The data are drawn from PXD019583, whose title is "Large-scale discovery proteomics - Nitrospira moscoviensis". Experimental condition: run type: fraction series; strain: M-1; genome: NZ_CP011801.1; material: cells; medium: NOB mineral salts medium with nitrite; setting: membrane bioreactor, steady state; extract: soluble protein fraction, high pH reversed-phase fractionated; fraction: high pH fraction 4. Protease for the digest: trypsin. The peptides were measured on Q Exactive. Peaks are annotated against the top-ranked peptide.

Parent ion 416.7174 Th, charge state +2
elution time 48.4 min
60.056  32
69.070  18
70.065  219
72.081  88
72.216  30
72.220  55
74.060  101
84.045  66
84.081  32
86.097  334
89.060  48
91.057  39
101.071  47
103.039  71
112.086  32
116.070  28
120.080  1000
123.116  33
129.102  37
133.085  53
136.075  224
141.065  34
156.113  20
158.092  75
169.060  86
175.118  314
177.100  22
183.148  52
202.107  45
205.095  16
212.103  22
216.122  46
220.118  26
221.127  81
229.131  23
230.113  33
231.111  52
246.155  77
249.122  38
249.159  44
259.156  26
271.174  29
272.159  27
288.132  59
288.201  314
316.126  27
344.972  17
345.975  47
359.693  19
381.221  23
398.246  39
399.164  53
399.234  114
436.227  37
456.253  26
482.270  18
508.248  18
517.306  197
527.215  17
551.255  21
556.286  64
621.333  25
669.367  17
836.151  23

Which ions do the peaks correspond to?
175.118 [y1 +R]; 288.201 [y2 +L]; 517.306 [y4 +TQ]; 259.156 [y4++]; 169.060 [b2 +[Gln->pyro-Glu]-QG]; 316.126 [b3 +F]; 158.092 [y1-NH3]; 271.174 [y2-NH3]; 398.246 [y3-H2O]; 399.234 [y3-NH3]; 399.164 [b4-H2O]; 84.045 [a1]; 141.065 [a2]; 288.132 [a3]; 177.100 [int. GF-CO]; 205.095 [int. GF]; 212.103 [int. TQ-H2O]; 221.127 [int. FT-CO]; 230.113 [int. TQ]; 231.111 [int. FT-H2O]; 249.122 [int. FT]; 74.060 [immonium T]; 86.097 [immonium L/I]; 101.071 [immonium Q]; 112.086 [immonium R-NH3]; 120.080 [immonium F]

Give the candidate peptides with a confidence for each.
[Gln->pyro-Glu]-QGFTQLR (0.90)

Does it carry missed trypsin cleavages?
None present.

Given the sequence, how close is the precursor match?
Expected m/z 416.7192; deviation -4.4 ppm.

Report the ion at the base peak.
The identity of the m/z 120.080 peak is immonium F: the immonium ion of phenylalanine.

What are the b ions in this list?
b2 and b3.